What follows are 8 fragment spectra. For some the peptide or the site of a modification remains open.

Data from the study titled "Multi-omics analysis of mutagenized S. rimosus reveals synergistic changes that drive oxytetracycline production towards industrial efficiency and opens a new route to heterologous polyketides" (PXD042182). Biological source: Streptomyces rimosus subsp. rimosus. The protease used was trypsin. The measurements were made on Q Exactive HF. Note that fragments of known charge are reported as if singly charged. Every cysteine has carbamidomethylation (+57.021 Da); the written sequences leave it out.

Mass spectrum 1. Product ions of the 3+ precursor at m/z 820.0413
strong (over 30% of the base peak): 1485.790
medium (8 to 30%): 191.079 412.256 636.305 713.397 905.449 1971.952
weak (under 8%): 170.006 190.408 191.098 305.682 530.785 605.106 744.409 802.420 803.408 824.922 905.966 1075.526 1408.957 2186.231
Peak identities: none made
Suggested sequence: unknown

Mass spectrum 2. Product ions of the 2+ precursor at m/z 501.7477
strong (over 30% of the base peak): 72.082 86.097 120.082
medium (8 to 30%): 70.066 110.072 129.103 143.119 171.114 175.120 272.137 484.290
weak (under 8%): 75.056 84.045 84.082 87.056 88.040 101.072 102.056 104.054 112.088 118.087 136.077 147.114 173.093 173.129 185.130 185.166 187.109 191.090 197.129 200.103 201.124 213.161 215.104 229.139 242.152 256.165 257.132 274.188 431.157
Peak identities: none made
Suggested sequence: no confident match

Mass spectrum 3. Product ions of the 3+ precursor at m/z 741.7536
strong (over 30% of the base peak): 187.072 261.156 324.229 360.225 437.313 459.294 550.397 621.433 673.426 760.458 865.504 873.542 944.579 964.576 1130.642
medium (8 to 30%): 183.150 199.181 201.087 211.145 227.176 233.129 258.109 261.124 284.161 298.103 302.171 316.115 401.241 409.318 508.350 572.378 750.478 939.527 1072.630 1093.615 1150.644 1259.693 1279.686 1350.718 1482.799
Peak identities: none made
Suggested sequence: unknown

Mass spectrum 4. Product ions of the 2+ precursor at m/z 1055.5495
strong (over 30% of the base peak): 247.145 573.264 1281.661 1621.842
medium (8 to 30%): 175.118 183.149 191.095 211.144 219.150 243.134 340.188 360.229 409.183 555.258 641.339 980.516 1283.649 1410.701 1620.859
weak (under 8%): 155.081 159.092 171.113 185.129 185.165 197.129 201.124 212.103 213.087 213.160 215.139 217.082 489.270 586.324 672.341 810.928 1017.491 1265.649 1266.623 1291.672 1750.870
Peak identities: none made
Suggested sequence: unknown

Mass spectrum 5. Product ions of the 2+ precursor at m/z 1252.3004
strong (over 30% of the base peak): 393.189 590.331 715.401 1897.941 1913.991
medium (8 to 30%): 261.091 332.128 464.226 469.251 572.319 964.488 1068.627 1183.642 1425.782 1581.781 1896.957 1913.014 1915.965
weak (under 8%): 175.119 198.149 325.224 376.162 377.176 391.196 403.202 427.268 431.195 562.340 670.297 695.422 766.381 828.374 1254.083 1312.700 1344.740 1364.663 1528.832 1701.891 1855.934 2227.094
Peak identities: none made
Suggested sequence: unassigned

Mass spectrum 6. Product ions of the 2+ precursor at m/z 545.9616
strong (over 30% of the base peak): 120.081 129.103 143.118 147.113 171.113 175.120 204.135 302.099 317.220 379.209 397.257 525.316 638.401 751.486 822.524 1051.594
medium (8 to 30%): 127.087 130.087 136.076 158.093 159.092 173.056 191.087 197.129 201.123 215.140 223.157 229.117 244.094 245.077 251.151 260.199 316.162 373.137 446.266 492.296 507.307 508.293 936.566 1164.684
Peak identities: none made
Suggested sequence: no confident match

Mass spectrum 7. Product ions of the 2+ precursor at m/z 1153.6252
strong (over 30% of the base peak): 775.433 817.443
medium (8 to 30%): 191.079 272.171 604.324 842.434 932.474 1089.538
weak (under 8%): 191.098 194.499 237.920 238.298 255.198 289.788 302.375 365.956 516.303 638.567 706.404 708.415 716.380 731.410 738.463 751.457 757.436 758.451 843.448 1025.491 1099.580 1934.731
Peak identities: none made
Suggested sequence: unidentified

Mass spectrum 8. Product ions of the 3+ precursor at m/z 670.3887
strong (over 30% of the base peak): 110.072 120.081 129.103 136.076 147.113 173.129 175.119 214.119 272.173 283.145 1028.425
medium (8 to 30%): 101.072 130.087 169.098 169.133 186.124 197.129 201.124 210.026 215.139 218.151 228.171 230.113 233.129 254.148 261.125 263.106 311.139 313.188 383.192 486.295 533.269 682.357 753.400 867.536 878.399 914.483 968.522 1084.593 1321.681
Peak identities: none made
Suggested sequence: not identified